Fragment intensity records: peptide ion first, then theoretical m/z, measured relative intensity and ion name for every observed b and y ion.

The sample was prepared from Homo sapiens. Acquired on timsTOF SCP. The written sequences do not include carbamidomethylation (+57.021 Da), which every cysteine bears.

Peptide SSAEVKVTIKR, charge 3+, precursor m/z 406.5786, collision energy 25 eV
246.108 (rel. 37) = b3
303.214 (rel. 18) = y2
308.711 (rel. 27) = y5++
372.758 (rel. 70) = y6++
375.151 (rel. 37) = b4
416.298 (rel. 52) = y3
422.292 (rel. 67) = y7++
486.814 (rel. 51) = y8++
517.346 (rel. 64) = y4
522.332 (rel. 93) = y9++
565.848 (rel. 50) = y10++
616.414 (rel. 100) = y5
701.383 (rel. 19) = b7
744.509 (rel. 46) = y6
843.577 (rel. 41) = y7

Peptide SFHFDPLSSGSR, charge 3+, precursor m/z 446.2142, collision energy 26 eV
319.172 (rel. 20) = y3
372.167 (rel. 100) = b3
406.204 (rel. 38) = y4
493.237 (rel. 82) = y5
606.321 (rel. 55) = y6

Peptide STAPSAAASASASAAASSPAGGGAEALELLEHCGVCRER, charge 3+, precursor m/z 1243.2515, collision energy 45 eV
444.209 (rel. 30) = b5
515.246 (rel. 60) = b6
537.240 (rel. 73) = y8++
586.283 (rel. 41) = b7
601.761 (rel. 100) = y9++
657.320 (rel. 53) = b8
744.352 (rel. 42) = b9
871.427 (rel. 56) = y14++
902.421 (rel. 42) = b11
973.458 (rel. 51) = b12

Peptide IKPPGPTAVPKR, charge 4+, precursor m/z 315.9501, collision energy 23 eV
303.214 (rel. 100) = y2
400.267 (rel. 70) = y3
493.313 (rel. 67) = b5
570.372 (rel. 75) = y5
768.473 (rel. 69) = y7
825.494 (rel. 53) = y8

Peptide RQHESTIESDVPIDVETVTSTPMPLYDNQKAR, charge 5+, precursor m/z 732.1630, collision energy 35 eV
422.226 (rel. 30) = b3
491.241 (rel. 53) = b8++
502.310 (rel. 83) = y4
552.793 (rel. 70) = y9++
592.271 (rel. 10) = b10++
616.353 (rel. 47) = y5
641.805 (rel. 100) = b11++
666.840 (rel. 50) = y11++
690.331 (rel. 51) = b12++
717.364 (rel. 57) = y12++
731.379 (rel. 37) = y6
739.348 (rel. 40) = b6
746.873 (rel. 7) = b13++
804.387 (rel. 51) = b14++
811.404 (rel. 82) = y14++
911.462 (rel. 47) = y16++
981.475 (rel. 8) = b8
1068.507 (rel. 21) = b9

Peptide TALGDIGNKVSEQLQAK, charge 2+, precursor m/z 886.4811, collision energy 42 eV
286.176 (rel. 48) = b3
346.208 (rel. 45) = y3
458.225 (rel. 49) = b5
459.293 (rel. 20) = y4
571.309 (rel. 88) = b6
587.351 (rel. 100) = y5
803.426 (rel. 65) = y7
902.494 (rel. 21) = y8
1201.654 (rel. 25) = y11
1313.670 (rel. 8) = b13
1486.786 (rel. 26) = y14

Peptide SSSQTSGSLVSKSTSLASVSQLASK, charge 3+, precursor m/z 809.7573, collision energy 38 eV
305.182 (rel. 45) = y3
390.162 (rel. 89) = b4
410.232 (rel. 46) = y8++
491.210 (rel. 70) = b5
546.325 (rel. 79) = y5
575.291 (rel. 24) = b12++
578.242 (rel. 55) = b6
596.333 (rel. 9) = y12++
633.357 (rel. 36) = y6
703.896 (rel. 43) = y14++
722.295 (rel. 38) = b8
732.425 (rel. 100) = y7
747.412 (rel. 57) = y15++
819.457 (rel. 41) = y8
835.379 (rel. 39) = b9
890.494 (rel. 50) = y9
925.515 (rel. 51) = y19++
941.474 (rel. 49) = b20++
969.031 (rel. 49) = y20++
1019.555 (rel. 62) = y21++
1021.480 (rel. 36) = b11
1083.584 (rel. 9) = y22++
1090.610 (rel. 21) = y11